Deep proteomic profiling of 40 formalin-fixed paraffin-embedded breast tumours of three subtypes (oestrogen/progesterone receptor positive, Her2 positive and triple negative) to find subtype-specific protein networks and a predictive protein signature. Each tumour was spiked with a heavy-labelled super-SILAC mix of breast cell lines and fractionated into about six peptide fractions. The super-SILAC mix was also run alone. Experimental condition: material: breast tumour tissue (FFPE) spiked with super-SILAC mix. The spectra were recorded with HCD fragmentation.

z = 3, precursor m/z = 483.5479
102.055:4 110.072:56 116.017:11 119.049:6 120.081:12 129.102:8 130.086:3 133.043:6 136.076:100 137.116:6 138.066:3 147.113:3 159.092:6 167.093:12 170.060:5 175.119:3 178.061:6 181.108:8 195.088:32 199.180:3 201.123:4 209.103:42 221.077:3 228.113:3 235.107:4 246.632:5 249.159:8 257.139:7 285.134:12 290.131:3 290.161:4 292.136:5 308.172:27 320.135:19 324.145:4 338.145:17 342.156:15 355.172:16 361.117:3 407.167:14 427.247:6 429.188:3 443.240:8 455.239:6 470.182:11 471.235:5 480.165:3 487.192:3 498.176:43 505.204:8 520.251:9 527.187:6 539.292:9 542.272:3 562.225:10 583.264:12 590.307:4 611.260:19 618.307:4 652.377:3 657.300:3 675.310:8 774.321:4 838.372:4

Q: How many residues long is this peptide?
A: Length: 12 residues.

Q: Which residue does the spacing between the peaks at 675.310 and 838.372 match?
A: The difference is 163.062, which corresponds to tyrosine (Y), residue mass 163.063.

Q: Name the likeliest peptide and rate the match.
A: HAEC(cam)IYLGHFSD
Conf.: very high
Alternatives: none

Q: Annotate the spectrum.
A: Imm-E 102.055, Imm-H 110.072, Imm-F 120.081, Imm-C(cam) 133.043, Imm-Y 136.076, internal GH-CO 167.093, a2+ 181.108, internal GH 195.088, b2+ 209.103, y2+ 221.077, internal FS 235.107, internal HF-CO 257.139, internal HF 285.134, internal LGH 308.172, b3-H2O+ 320.135, b3+ 338.145, internal GHF 342.156, internal AEC(cam) 361.117, internal GHFS 429.188, internal LGHF 455.239, a4+ 470.182, internal YLGH 471.235, b4-H2O+ 480.165, y4-H2O+ 487.192, b4+ 498.176, y4+ 505.204, y5+ 562.225, a5+ 583.264, b5+ 611.260, y6-H2O+ 657.300, y6+ 675.310, b6+ 774.321, y7+ 838.372

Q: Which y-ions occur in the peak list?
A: y2, y4, y5, y6 and y7.

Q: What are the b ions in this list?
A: b2, b3, b4, b5 and b6.